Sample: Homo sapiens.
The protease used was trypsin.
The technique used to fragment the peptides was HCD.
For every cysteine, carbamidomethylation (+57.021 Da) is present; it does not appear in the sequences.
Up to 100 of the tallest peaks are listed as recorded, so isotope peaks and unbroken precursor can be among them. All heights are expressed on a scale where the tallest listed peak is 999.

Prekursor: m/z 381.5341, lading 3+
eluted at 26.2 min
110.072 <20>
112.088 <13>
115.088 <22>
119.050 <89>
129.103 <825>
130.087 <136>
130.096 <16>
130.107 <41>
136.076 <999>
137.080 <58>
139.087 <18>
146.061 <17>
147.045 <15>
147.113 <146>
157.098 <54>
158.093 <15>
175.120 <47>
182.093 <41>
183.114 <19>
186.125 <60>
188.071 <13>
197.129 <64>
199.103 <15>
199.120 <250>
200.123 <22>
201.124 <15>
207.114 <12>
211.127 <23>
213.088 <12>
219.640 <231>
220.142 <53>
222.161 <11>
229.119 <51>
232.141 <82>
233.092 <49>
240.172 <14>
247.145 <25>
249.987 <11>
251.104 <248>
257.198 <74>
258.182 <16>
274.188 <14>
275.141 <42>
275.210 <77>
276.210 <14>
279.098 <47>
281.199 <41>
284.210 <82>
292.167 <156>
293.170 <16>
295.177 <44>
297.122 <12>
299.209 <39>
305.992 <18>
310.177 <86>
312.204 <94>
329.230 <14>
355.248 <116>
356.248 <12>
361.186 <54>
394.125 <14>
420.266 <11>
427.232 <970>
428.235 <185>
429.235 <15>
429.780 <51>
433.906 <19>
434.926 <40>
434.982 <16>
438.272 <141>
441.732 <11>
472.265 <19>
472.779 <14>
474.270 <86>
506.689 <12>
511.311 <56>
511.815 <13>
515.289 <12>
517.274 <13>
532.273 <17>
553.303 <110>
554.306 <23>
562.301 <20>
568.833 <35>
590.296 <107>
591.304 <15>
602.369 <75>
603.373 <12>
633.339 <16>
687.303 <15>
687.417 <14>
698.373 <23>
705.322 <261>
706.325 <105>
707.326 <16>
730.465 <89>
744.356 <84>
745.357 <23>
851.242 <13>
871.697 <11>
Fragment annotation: 147.113 [y1], 275.210 [y2], 438.272 [y3], 219.640 [y3++], 553.303 [y4], 199.120 [b1], 312.204 [b2], 427.232 [b3], 590.296 [b4], 705.322 [b5], 129.103 [y1-H2O], 130.087 [y1-NH3], 257.198 [y2-H2O], 258.182 [y2-NH3], 211.127 [y3-NH3++], 295.177 [b2-NH3], 284.210 [a2], 562.301 [a4], 201.124 [internal LD-CO], 229.119 [internal LD], 251.104 [internal DY-CO], 279.098 [internal DY], 292.167 [internal YK], 394.125 [internal DYD], 112.088 [imm R-NH3], 136.076 [imm Y], 130.107 [y1-H2O M+1], 137.080 [imm Y M+1], 200.123 [b1 M+1], 220.142 [y3++ M+1], 293.170 [internal YK M+1], 428.235 [b3 M+1], 429.235 [b3 M+2], 554.306 [y4 M+1], 591.304 [b4 M+1], 706.325 [b5 M+1], 707.326 [b5 M+2]
Top candidate: [Acetyl]-RLDYDYKK
Match confidence: confident
Elemental formula: C52H79N13O16 | Theoretical neutral mass: 1141.5768 Da | Error: +3.2 ppm | Explained intensity: 74% | Bonds covered: 7 of 7 | From protein: Endophilin-A3 (SH3GL3, Q99963) | Protein positions: 165-172 | Order taken from the database: none